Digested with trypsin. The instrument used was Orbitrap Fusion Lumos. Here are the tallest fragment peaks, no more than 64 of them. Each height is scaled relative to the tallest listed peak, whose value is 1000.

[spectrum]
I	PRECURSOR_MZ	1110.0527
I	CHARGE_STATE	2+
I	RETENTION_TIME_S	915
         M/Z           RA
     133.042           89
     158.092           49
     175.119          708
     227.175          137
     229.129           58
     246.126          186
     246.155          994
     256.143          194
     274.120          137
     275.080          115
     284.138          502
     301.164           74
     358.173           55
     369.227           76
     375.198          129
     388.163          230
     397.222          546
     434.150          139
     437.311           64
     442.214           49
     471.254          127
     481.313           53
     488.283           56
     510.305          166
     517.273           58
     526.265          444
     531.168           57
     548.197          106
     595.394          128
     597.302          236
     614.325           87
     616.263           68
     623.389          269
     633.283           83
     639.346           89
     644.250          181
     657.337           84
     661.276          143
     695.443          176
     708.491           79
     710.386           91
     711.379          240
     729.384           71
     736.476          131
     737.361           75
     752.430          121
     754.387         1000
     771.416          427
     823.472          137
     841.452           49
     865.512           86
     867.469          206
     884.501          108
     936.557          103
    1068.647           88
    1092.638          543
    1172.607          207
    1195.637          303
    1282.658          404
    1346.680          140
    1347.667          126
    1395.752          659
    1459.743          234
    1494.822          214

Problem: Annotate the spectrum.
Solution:
* 175.119 = y1
* 246.155 = y2
* 375.198 = y3
* 517.273 = y5
* 1172.607 = y11
* 1346.680 = y13
* 1459.743 = y14
* 274.120 = b2
* 434.150 = b3
* 548.197 = b4
* 661.276 = b5
* 158.092 = y1-NH3
* 229.129 = y2-NH3
* 358.173 = y3-NH3
* 841.452 = y8-CH4SO
* 1195.637 = y12-CH4SO
* 1395.752 = y14-CH4SO
* 1494.822 = y15-CH4SO
* 531.168 = b4-NH3
* 644.250 = b5-NH3
* 133.042 = a1
* 246.126 = a2
* 633.283 = a5
* 388.163 = int LC(+57.02)N

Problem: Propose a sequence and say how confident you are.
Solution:
* C(+57.02)LC(+57.02)NLVLSSPVAQM(+15.99)LAAEAR - 99%

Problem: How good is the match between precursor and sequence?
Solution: Taking 1110.0527 as the calculated m/z, the error equals 0.0 ppm.

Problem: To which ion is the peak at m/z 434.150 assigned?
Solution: The signal at m/z 434.150 is annotated b3: the first 3 residues (CLC), charge 1+.

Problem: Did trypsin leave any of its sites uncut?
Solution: Missed cleavages: none.